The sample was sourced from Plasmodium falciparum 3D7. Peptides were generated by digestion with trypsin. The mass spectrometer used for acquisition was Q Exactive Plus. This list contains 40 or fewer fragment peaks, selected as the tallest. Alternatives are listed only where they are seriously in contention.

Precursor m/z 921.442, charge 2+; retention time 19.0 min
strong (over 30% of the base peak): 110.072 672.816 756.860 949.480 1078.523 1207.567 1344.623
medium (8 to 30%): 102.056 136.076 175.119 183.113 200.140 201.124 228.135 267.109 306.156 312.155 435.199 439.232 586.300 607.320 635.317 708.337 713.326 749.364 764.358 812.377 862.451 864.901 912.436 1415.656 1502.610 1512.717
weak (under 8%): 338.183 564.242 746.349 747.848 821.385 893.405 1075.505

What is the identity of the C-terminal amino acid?
That is arginine (R).

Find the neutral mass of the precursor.
From (m/z − 1.00728) × 2 we get 1840.869 Da.

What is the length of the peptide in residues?
Number of residues: 15.

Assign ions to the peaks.
175.119 (y1); 338.183 (y2); 439.232 (y3); 586.300 (y4); 749.364 (y5); 862.451 (y6); 949.480 (y7); 1078.523 (y8); 1207.567 (y9); 1344.623 (y10); 672.816 (y10++); 1415.656 (y11); 708.337 (y11++); 1512.717 (y12); 756.860 (y12++); 821.385 (y13++); 864.901 (y14++); 201.124 (b2); 635.317 (b6); 764.358 (b7); 893.405 (b8); 812.377 (y13-H2O++); 183.113 (b2-H2O); 312.155 (b3-H2O); 746.349 (b7-H2O); 1075.505 (b10-H2O); 607.320 (a6); 912.436 (p-H2O++); 267.109 (HE internal); 306.156 (PAH internal); 435.199 (EPAH internal); 564.242 (PAHEE internal); 102.056 (immonium E); 110.072 (immonium H); 136.076 (immonium Y)

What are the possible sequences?
LSEPAHEESIYFTYR (prob. 99%)

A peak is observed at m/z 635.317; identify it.
m/z 635.317 is b6: the first 6 residues (LSEPAH), charge 1+.